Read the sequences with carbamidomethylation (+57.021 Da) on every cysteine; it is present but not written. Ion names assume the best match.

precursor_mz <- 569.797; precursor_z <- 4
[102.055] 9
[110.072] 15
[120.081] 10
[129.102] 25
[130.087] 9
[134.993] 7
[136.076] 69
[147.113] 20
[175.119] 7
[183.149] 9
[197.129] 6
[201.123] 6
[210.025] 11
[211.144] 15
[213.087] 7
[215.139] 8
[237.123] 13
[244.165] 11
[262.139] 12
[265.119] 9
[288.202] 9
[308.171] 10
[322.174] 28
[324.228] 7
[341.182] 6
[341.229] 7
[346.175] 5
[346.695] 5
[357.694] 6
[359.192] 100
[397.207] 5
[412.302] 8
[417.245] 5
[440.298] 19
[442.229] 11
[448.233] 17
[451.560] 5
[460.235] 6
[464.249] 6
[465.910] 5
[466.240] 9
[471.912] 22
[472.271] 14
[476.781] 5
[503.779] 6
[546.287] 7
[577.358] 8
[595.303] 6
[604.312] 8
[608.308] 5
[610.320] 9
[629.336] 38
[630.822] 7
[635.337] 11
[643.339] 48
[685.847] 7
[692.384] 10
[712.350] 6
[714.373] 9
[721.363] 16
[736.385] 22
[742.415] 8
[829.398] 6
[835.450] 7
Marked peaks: immonium H (110.072); y1-H2O (129.102); y1-NH3 (130.087); immonium Y (136.076); y1 (147.113); internal-IP-CO (183.149); internal-VT (201.123); internal-IP (211.144); internal-PD (213.087); internal-TY-CO (237.123); y2 (262.139); internal-TY (265.119); y3-H2O (341.182); b3 (341.229); b6(2+) (346.695); y3 (359.192); a4 (412.302); b4 (440.298); y4 (472.271); b5 (577.358); b11-H2O(2+) (595.303); b11(2+) (604.312); y5 (635.337); b12(2+) (685.847); b6 (692.384); b13-H2O(2+) (712.350); b13(2+) (721.363); y6 (736.385); y7 (835.450)
Candidates: {"RAIVHDNKDGTYAVTYIPDK": "99%"}
Mods: none; Formula: C101H158N28O32; Calculated monoisotopic mass: 2275.1597 Da; Matched intensity: 56%; Backbone bonds with an ion: 13 of 19; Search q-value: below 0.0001; Species: Homo sapiens; Order not fixed by the main ion series: R1-I3, N7-T11

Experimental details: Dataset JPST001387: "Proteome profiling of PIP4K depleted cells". The sample was taken from Homo sapiens. Experimental condition: strain: U2OS; material: cells. Digest: trypsin. Spectra from Q Exactive.